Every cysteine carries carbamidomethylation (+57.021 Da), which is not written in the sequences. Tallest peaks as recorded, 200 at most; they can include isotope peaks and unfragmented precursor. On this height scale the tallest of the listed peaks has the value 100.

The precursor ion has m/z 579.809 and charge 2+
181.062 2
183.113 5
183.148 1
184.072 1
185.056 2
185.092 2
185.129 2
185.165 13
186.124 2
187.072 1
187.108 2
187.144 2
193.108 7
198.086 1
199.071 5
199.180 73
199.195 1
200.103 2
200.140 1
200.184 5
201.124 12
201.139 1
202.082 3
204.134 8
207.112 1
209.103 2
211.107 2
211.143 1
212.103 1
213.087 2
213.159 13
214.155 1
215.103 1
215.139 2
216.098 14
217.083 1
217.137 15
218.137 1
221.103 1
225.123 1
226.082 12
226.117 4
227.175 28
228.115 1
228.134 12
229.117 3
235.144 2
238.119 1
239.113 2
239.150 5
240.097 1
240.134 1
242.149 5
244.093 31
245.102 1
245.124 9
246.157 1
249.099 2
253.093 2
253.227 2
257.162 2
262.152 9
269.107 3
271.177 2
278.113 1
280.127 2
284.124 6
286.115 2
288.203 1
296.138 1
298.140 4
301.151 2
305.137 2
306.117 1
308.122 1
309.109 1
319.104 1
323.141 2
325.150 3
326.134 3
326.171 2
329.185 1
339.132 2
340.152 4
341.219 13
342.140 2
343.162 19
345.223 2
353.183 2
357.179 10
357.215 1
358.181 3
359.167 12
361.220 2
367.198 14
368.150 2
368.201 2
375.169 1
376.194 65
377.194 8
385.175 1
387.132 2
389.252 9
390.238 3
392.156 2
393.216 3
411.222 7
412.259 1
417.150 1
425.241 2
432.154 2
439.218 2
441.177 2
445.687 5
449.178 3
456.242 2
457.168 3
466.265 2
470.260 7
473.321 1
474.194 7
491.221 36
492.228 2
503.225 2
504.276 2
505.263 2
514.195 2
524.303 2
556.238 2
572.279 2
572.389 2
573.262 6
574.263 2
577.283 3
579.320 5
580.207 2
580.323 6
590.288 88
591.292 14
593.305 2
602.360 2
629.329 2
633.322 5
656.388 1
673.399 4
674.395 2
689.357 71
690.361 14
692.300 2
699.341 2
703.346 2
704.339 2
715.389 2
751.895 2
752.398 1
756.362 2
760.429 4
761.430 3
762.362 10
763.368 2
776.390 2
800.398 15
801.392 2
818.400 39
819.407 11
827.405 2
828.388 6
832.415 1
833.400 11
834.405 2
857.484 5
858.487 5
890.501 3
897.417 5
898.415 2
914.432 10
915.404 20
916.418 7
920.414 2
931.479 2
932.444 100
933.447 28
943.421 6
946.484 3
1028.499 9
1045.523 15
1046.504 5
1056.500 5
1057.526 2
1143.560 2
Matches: {"LLNEVVDNSR": "confident"}
PTMs: none
Chemical formula: C48H83N15O18
Calculated monoisotopic mass: 1157.6041 Da
Explained intensity: 64%
Protein: EIF3-interacting protein-like protein (LMXM_36_0250, E9ASE2)
Location: 159-168
Protein's organism: Leishmania mexicana
Neutral mass: 1157.603 Da
Order taken from the database: S9-R10
What each peak is: 262.15 is y2 | 376.19 is y3 | 491.22 is y4 | 590.29 is y5 | 689.36 is y6 | 818.40 is y7 | 932.44 is y8 | 1045.52 is y9 | 227.18 is b2 | 341.22 is b3 | 470.26 is b4 | 245.12 is y2-17 | 358.18 is y3-18 | 359.17 is y3-17 | 474.19 is y4-17 | 572.28 is y5-18 | 573.26 is y5-17 | 914.43 is y8-18 | 1028.50 is y9-17 | 199.18 is a2 | 184.07 is int. NS-18 | 187.11 is int. VD-28 | 200.14 is int. LN-28 | 201.12 is int. EV-28 | 202.08 is int. NS | 211.11 is int. EV-18 | 215.10 is int. VD | 216.10 is int. NE-28 | 226.08 is int. NE-18 | 228.13 is int. LN | 229.12 is int. EV | 244.09 is int. NE | 325.15 is int. NEV-18 | 343.16 is int. NEV | 357.18 is int. LNE | 456.24 is int. LNEV | 377.19 is y3 iso1 | 492.23 is y4 iso1 | 574.26 is y5-17 iso1 | 591.29 is y5 iso1 | 690.36 is y6 iso1 | 819.41 is y7 iso1 | 933.45 is y8 iso1

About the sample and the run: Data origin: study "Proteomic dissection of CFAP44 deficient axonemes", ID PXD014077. The sample is from Leishmania mexicana MHOM/GT/2001/U1103. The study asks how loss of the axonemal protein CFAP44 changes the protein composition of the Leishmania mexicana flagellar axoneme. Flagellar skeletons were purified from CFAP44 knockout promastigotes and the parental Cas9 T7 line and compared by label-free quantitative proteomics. Conditions of this sample: strain: MHOM/GT/2001/U1103 Cas9 T7; material: flagellar skeletons (axonemes) of promastigotes; genotype: parental (Cas9 T7); extract: detergent- and salt-insoluble flagellar skeleton fraction. Digestion: trypsin. These are HCD spectra acquired on Q Exactive.